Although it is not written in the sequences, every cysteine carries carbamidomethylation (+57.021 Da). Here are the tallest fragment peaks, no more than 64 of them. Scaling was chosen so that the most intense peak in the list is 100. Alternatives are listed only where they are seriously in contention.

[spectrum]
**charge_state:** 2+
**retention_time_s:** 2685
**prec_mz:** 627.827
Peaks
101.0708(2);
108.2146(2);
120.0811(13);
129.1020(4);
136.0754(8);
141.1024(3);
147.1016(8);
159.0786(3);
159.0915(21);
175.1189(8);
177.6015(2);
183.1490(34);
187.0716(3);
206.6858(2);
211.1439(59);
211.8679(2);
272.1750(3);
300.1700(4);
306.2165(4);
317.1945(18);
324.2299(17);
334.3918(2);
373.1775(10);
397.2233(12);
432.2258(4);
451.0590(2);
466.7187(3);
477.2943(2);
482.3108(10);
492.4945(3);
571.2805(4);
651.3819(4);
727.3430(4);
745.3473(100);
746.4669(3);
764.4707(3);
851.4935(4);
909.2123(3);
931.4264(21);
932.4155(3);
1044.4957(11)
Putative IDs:
- LPLWPSEDAAR | 0.99
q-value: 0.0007
Precursor neutral mass: 1253.639 Da
Order not fixed by the main ion series: P5-E7
Peak labels:
m/z 159.0915: immonium W
m/z 175.1189: y1
m/z 183.1490: a2
m/z 187.0716: int(DA)
m/z 211.1439: b2
m/z 300.1700: y3-NH3
m/z 306.2165: b3-H2O
m/z 317.1945: y3
m/z 324.2299: b3
m/z 373.1775: y7++
m/z 397.2233: int(PLW)
m/z 432.2258: y4
m/z 571.2805: y10++
m/z 727.3430: y7-H2O
m/z 745.3473: y7
m/z 931.4264: y8
m/z 1044.4957: y9

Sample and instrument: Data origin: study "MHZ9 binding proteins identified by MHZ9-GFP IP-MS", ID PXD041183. organism=Oryza sativa. The sample: material: etiolated seedlings; treatment: ethylene; dose: 10 μL/L; time: 8 h ethylene, 2-day-old seedlings; extract: GFP-Trap immunoprecipitation. The proteins were cleaved with trypsin. Recorded on Q Exactive.